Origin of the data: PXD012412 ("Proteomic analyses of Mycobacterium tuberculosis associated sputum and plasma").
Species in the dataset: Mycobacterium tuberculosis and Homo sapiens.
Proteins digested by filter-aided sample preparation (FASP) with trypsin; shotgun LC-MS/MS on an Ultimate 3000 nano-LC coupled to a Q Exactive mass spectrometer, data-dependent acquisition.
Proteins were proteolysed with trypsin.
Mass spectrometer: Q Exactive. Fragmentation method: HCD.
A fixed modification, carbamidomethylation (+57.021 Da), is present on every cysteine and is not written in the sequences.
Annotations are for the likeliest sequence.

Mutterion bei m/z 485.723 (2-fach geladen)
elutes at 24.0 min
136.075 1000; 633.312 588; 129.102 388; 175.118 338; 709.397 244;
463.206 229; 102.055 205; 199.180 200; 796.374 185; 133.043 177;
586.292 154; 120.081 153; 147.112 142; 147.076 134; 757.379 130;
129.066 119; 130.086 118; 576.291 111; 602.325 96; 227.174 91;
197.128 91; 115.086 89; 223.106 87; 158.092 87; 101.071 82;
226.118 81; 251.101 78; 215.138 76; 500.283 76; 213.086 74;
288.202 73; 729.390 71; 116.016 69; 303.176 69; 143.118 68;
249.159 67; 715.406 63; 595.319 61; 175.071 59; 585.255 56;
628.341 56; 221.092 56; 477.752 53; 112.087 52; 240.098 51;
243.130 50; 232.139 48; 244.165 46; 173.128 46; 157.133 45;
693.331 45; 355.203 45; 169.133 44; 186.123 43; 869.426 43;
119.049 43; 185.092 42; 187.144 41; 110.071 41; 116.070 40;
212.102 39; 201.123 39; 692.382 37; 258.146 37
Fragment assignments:
| m/z | ion |
|---|---|
| 136.075 | immonium Y |
| 633.312 | y6+ |
| 175.118 | y1+ |
| 463.206 | y4+ |
| 796.374 | y7+ |
| 133.043 | immonium C(cam) |
| 147.076 | a2+ |
| 576.291 | y5+ |
| 158.092 | y1-NH3+ |
| 303.176 | y3+ |
| 175.071 | b2+ |
| 112.087 | immonium R-NH3 |
| 232.139 | y2+ |
Proposed peptide: SSYGLCAGR (0.99)
PTMs: only the fixed ones
Molecular formula: C39H63N13O14S
Calculated mass: 969.4338 Da
Bond coverage: 7 of 8
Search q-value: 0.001
From protein: Scavenger receptor cysteine-rich domain-containing protein DMBT1 (DMBT1, Q9UGM3)
Protein's organism: Homo sapiens
Measured neutral mass: 969.431 Da
Termini: one end was not made by the enzyme